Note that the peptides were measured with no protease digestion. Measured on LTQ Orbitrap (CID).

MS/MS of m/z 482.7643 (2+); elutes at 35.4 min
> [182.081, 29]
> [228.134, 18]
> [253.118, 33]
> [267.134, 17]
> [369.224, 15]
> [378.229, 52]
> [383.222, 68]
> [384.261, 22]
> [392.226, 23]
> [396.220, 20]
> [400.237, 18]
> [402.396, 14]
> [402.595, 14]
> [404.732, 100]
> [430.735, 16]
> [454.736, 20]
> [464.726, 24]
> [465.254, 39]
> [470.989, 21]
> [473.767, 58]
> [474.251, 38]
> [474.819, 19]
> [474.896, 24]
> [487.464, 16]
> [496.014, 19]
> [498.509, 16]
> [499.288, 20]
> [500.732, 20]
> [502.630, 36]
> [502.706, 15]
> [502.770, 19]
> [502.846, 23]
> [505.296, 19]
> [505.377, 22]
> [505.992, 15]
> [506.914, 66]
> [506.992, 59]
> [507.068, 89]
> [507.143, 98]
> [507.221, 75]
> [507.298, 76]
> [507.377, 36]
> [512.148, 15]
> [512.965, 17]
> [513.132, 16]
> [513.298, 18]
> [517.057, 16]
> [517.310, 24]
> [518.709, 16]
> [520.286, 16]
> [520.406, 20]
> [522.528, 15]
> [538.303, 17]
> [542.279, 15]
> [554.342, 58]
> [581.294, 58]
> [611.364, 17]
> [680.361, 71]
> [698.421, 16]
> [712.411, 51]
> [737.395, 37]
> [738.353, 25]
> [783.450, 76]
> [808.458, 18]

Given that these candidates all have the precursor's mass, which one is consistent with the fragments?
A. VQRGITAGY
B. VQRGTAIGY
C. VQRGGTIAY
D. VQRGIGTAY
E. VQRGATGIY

D fits best.

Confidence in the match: confident
Labelled peaks: 783.45 [b_8], 383.22 [b_8-18^2+], 581.29 [y_6], 554.34 [b_5], 712.41 [b_7], 474.25 [parent-17^2+], 737.40 [y_7], 253.12 [y_2], 182.08 [y_1], 392.23 [b_8^2+], 228.13 [b_2], 611.36 [b_6]